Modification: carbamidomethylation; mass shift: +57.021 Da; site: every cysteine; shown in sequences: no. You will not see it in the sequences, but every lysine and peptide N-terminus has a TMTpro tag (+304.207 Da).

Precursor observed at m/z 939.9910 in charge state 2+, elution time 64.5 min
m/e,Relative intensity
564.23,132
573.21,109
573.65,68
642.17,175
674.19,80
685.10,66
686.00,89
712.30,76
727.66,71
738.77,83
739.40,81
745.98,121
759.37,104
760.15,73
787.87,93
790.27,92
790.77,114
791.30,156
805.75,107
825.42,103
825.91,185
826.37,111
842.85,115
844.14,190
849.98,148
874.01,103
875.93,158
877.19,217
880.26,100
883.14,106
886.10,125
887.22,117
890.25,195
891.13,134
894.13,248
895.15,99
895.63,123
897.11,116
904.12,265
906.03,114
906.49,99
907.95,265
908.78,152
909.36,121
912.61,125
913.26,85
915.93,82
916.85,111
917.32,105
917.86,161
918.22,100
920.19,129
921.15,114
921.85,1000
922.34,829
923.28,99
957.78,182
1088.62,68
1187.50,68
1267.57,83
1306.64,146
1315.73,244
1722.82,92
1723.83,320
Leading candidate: GSDGAVVTEADAVVER
Certainty: probable, 90%
Other candidates: none found
Mods: only the fixed ones | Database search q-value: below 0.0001 | Neutral mass: 1877.967 Da | Order not shown by the fragments: G1-D3, G4-A5, T8-E9, A10-D11, A12-R16
Ion assignments: 564.23 b3 | 573.21 y5 | 674.19 b5-H2O | 759.37 y7 | 791.30 b6 | 890.25 b7 | 891.13 b7 isotope | 1088.62 y10 | 1187.50 y11 | 1306.64 b11 | 1315.73 y13

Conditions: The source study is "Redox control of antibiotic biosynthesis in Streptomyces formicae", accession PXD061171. Species sampled: Streptomyces formicae. Experimental condition: material: whole-cell biomass; medium: SFM agar; time: 5 days growth. Peptides were generated by digestion with trypsin. The instrument in this experiment was Orbitrap Eclipse; ions were fragmented by CID. Fragment m/z values are accurate only to about 0.5.